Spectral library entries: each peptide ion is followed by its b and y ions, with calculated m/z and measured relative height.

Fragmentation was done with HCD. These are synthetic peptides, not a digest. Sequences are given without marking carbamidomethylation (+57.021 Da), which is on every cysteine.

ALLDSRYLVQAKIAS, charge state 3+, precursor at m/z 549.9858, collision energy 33
106.050 (I=100) [y1]
177.087 (I=70) [y2]
185.128 (I=999) [b2]
290.171 (I=50) [y3]
298.213 (I=60) [b3]
309.184 (I=10) [y6++]
328.690 (I=20) [b6++]
358.719 (I=20) [y7++]
413.239 (I=30) [b4]
418.266 (I=140) [y4]
489.303 (I=160) [y5]
574.843 (I=20) [y10++]
580.327 (I=10) [b10++]
617.362 (I=140) [y6]
618.359 (I=290) [y11++]
656.373 (I=60) [b6]
675.872 (I=310) [y12++]
679.893 (I=230) [b12++]
716.430 (I=60) [y7]
732.414 (I=420) [y13++]
736.435 (I=20) [b13++]
771.954 (I=10) [b14++]
788.956 (I=20) [y14++]
819.436 (I=150) [b7]
932.520 (I=110) [b8]
1031.588 (I=40) [b9]
1159.647 (I=30) [b10]
1230.684 (I=10) [b11]

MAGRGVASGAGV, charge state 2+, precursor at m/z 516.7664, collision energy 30
118.086 (I=260) [y1]
175.108 (I=999) [y2]
203.085 (I=50) [b2]
246.145 (I=170) [y3]
303.166 (I=70) [y4]
390.198 (I=80) [y5]
394.198 (I=130) [b9++]
429.716 (I=80) [b10++]
458.227 (I=90) [b11++]
461.235 (I=50) [y6]
572.297 (I=160) [b6]
643.334 (I=220) [b7]
730.366 (I=190) [b8]
787.388 (I=519) [b9]
830.448 (I=400) [y10]
858.425 (I=869) [b10]
901.485 (I=120) [y11]
915.447 (I=539) [b11]

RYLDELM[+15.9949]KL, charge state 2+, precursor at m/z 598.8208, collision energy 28
132.102 (I=20) [y1]
260.197 (I=390) [y2]
320.172 (I=10) [b2]
339.166 (I=10) [b5++]
395.708 (I=30) [b6++]
407.232 (I=130) [y3]
433.256 (I=40) [b3]
469.226 (I=40) [b7++]
520.316 (I=50) [y4]
533.273 (I=50) [b8++]
548.283 (I=320) [b4]
649.359 (I=120) [y5]
677.325 (I=450) [b5]
764.386 (I=20) [y6]
790.409 (I=729) [b6]
937.445 (I=999) [b7]
1040.533 (I=10) [y8]
1065.540 (I=50) [b8]

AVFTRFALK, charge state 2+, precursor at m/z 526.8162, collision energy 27
147.113 (I=519) [y1]
171.113 (I=350) [b2]
260.197 (I=190) [y2]
318.181 (I=30) [b3]
331.234 (I=50) [y3]
361.703 (I=20) [b6++]
368.229 (I=20) [y6++]
397.221 (I=50) [b7++]
441.763 (I=749) [y7++]
453.763 (I=20) [b8++]
478.302 (I=60) [y4]
491.298 (I=290) [y8++]
575.330 (I=50) [b5]
634.404 (I=50) [y5]
722.398 (I=60) [b6]
735.451 (I=230) [y6]
793.436 (I=420) [b7]
882.520 (I=999) [y7]
906.520 (I=799) [b8]
981.588 (I=20) [y8]

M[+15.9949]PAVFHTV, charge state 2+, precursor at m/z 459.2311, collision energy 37
110.071 (I=999) [immonium H]
118.086 (I=70) [y1]
219.134 (I=250) [y2]
245.095 (I=170) [b2]
252.134 (I=130) [y4++]
316.133 (I=90) [b3]
350.168 (I=30) [b6++]
356.193 (I=230) [y3]
385.713 (I=30) [y7++]
415.201 (I=60) [b4]
503.261 (I=100) [y4]
562.269 (I=140) [b5]
602.330 (I=40) [y5]
673.367 (I=60) [y6]
770.420 (I=40) [y7]

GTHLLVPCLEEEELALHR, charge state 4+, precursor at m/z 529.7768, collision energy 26
175.119 (I=80) [y1]
213.135 (I=10) [y3++]
248.653 (I=10) [y4++]
296.135 (I=40) [b3]
305.195 (I=20) [y5++]
311.190 (I=40) [b6++]
312.178 (I=90) [y2]
359.716 (I=80) [b7++]
369.716 (I=10) [y6++]
409.219 (I=120) [b4]
413.551 (I=40) [y10+++]
425.262 (I=140) [y3]
434.238 (I=10) [y7++]
439.731 (I=60) [b8++]
496.299 (I=190) [y4]
498.759 (I=90) [y8++]
499.245 (I=999) [y12+++]
522.303 (I=420) [b5]
563.280 (I=220) [y9++]
609.383 (I=110) [y5]
619.822 (I=340) [y10++]
621.372 (I=509) [b6]
625.316 (I=30) [b11++]
699.838 (I=190) [y11++]
718.425 (I=10) [b7]
738.426 (I=60) [y6]
748.364 (I=809) [y12++]
867.468 (I=40) [y7]
878.455 (I=50) [b8]
996.511 (I=50) [y8]
1125.553 (I=40) [y9]
1238.638 (I=20) [y10]

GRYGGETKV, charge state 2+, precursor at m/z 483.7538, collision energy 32
118.086 (I=50) [y1]
214.130 (I=70) [b2]
246.181 (I=200) [y2]
310.643 (I=20) [b6++]
347.229 (I=90) [y3]
361.167 (I=30) [b7++]
377.193 (I=20) [b3]
425.214 (I=70) [b8++]
434.215 (I=519) [b4]
491.236 (I=120) [b5]
590.314 (I=20) [y6]
620.279 (I=999) [b6]
721.326 (I=819) [b7]
753.378 (I=30) [y7]
849.421 (I=130) [b8]

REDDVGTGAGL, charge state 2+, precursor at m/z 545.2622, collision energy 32
132.102 (I=450) [y1]
189.123 (I=999) [y2]
260.160 (I=100) [y3]
286.151 (I=20) [b2]
308.140 (I=30) [b5++]
317.182 (I=80) [y4]
336.651 (I=50) [b6++]
387.175 (I=50) [b7++]
401.178 (I=80) [b3]
415.686 (I=70) [b8++]
418.230 (I=40) [y5]
451.204 (I=40) [b9++]
475.251 (I=40) [y6]
479.715 (I=10) [b10++]
516.205 (I=490) [b4]
615.273 (I=320) [b5]
672.295 (I=270) [b6]
773.342 (I=230) [b7]
830.364 (I=859) [b8]
901.401 (I=759) [b9]
958.422 (I=519) [b10]

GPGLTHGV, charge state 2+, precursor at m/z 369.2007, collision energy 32
118.086 (I=50) [y1]
155.081 (I=420) [b2]
175.108 (I=100) [y2]
212.103 (I=180) [b3]
282.150 (I=80) [b6++]
310.661 (I=20) [b7++]
312.167 (I=789) [y3]
325.187 (I=10) [b4]
340.690 (I=509) [y7++]
413.214 (I=370) [y4]
526.298 (I=90) [y5]
563.294 (I=20) [b6]
583.320 (I=999) [y6]
680.373 (I=20) [y7]

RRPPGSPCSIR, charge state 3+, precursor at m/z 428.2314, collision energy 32
157.108 (I=80) [b2++]
175.119 (I=829) [y1]
254.161 (I=320) [b4++]
282.672 (I=70) [b5++]
288.203 (I=70) [y2]
313.210 (I=90) [b2]
316.663 (I=929) [y5++]
326.188 (I=200) [b6++]
360.179 (I=60) [y6++]
374.714 (I=30) [b7++]
375.235 (I=270) [y3]
437.216 (I=100) [y8++]
454.730 (I=230) [b8++]
485.742 (I=260) [y9++]
498.246 (I=889) [b9++]
535.266 (I=629) [y4]
554.788 (I=250) [b10++]
563.793 (I=270) [y10++]
632.318 (I=999) [y5]
719.350 (I=130) [y6]
776.372 (I=170) [y7]
873.425 (I=130) [y8]
970.477 (I=240) [y9]
995.484 (I=20) [b9]

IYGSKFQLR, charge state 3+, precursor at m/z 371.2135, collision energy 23
175.119 (I=20) [y1]
277.155 (I=40) [b2]
288.203 (I=10) [y2]
346.216 (I=50) [y5++]
389.732 (I=50) [y6++]
416.262 (I=40) [y3]
418.243 (I=779) [y7++]
499.775 (I=999) [y8++]
563.330 (I=110) [y4]
691.425 (I=20) [y5]

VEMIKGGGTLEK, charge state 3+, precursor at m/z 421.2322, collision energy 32
147.113 (I=260) [y1]
229.118 (I=310) [b2]
276.155 (I=130) [y2]
360.159 (I=20) [b3]
389.239 (I=80) [y3]
395.227 (I=400) [y8++]
451.769 (I=110) [y9++]
490.287 (I=30) [y4]
517.289 (I=180) [y10++]
547.309 (I=40) [y5]
581.810 (I=170) [y11++]
604.330 (I=100) [y6]
661.352 (I=999) [y7]
789.446 (I=609) [y8]
902.531 (I=130) [y9]

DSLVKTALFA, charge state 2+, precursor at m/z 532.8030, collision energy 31
203.066 (I=170) [b2]
237.123 (I=999) [y2]
316.150 (I=310) [b3]
350.207 (I=20) [y3]
358.203 (I=20) [b7++]
414.745 (I=10) [b8++]
415.219 (I=200) [b4]
431.773 (I=20) [y8++]
522.292 (I=10) [y5]
543.314 (I=50) [b5]
644.361 (I=50) [b6]
650.387 (I=250) [y6]
715.398 (I=310) [b7]
749.456 (I=240) [y7]
828.483 (I=719) [b8]
862.540 (I=60) [y8]
975.551 (I=40) [b9]

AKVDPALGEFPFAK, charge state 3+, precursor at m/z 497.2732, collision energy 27
147.113 (I=30) [y1]
200.139 (I=30) [b2]
218.150 (I=50) [y2]
231.639 (I=50) [y4++]
256.147 (I=50) [b5++]
291.666 (I=60) [b6++]
299.208 (I=10) [b3]
305.173 (I=60) [y5++]
348.208 (I=40) [b7++]
365.218 (I=40) [y3]
376.719 (I=40) [b8++]
398.205 (I=10) [y7++]
414.235 (I=160) [b4]
441.240 (I=20) [b9++]
454.747 (I=70) [y8++]
462.271 (I=480) [y4]
511.287 (I=160) [b5]
538.792 (I=30) [y10++]
582.325 (I=999) [b6]
609.340 (I=350) [y5]
695.409 (I=120) [b7]
738.382 (I=120) [y6]
752.430 (I=60) [b8]
795.404 (I=679) [y7]
881.473 (I=70) [b9]
908.488 (I=120) [y8]